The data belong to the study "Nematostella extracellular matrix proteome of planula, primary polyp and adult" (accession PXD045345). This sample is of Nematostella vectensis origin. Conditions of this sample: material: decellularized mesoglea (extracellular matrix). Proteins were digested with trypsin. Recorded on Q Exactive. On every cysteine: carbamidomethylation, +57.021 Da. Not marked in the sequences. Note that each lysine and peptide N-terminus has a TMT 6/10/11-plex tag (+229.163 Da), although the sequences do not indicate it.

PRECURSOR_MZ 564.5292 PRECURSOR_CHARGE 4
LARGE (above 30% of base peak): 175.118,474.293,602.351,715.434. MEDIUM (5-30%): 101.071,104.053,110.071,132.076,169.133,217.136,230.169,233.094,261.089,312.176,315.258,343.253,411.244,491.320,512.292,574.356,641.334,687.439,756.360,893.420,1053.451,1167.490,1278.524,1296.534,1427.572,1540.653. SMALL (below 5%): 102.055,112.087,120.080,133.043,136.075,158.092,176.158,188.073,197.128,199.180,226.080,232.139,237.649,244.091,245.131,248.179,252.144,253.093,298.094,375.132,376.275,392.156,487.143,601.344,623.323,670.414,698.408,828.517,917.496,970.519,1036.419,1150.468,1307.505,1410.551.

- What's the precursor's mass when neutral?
  Multiplying (m/z − 1.00728) by 4 gives a neutral mass of 2254.088 Da.

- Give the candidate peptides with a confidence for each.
  IMQILMENCHDETVHR (prob. 0.99)

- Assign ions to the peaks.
  175.12 y1
312.18 y2
411.24 y3
512.29 y4
641.33 y5
756.36 y6
893.42 y7
1053.45 y8
1167.49 y9
1296.53 y10
1427.57 y11
1540.65 y12
343.25 b1
474.29 b2
602.35 b3
715.43 b4
828.52 b5
158.09 y1-NH3
623.32 y5-H2O
1036.42 y8-NH3
1150.47 y9-NH3
1278.52 y10-H2O
1410.55 y11-NH3
698.41 b4-NH3
315.26 a1
574.36 a3
687.44 a4
217.14 internal-LM-CO
226.08 internal-EN-H2O
233.09 internal-ME-CO
244.09 internal-EN
245.13 internal-LM
253.09 internal-HD
261.09 internal-ME
298.09 internal-CH
375.13 internal-MEN
101.07 Imm-Q
102.06 Imm-E
104.05 Imm-M
110.07 Imm-H
112.09 Imm-R-NH3
133.04 Imm-C(cam)
230.17 cleaved tag